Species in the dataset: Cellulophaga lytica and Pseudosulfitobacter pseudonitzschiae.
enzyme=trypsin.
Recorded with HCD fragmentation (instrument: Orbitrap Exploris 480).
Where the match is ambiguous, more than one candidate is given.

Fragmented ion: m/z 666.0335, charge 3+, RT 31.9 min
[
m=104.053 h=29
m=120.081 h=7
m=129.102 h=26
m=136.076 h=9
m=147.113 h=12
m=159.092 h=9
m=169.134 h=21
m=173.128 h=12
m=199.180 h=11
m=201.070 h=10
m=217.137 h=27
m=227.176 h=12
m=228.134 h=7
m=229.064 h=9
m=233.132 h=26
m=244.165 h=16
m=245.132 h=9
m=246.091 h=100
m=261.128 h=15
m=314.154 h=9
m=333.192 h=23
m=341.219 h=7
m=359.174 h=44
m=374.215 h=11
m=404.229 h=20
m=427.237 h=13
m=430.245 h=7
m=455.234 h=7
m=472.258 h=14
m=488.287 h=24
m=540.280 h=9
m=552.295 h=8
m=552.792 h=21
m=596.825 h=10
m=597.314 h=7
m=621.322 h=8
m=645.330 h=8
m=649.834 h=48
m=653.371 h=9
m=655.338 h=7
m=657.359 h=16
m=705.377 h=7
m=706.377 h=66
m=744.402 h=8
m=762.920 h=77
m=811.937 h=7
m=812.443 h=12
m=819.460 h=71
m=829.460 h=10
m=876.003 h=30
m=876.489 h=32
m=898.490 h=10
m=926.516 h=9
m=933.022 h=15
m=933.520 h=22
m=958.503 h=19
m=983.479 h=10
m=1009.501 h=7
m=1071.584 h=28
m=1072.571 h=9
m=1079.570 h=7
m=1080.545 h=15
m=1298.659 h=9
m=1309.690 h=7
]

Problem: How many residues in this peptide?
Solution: Its length is 18 residues.

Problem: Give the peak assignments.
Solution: y1 (147.113), y2 (333.192), y3 (404.229), y11²⁺ (621.322), y12 (1298.659), y12²⁺ (649.834), y13²⁺ (706.377), y14²⁺ (762.920), y15²⁺ (819.460), y16²⁺ (876.003), y17²⁺ (933.022), b2 (246.091), b3 (359.174), b4 (472.258), y1-H2O (129.102), y9-H2O (1079.570), b2-NH3 (229.064), b4-NH3 (455.234), int IL-CO (199.180), int IL (227.176), int NI (228.134), int NIL (341.219), immonium M (104.053), immonium W (159.092), y17²⁺ M+1 (933.520)

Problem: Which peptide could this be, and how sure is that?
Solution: {"MNILILGSGGREHTIAWK": "confident, 99%"}

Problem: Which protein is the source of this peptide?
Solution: Phosphoribosylamine--glycine ligase (purD, F0RHE9, Cellulophaga lytica), residues 1 to 18.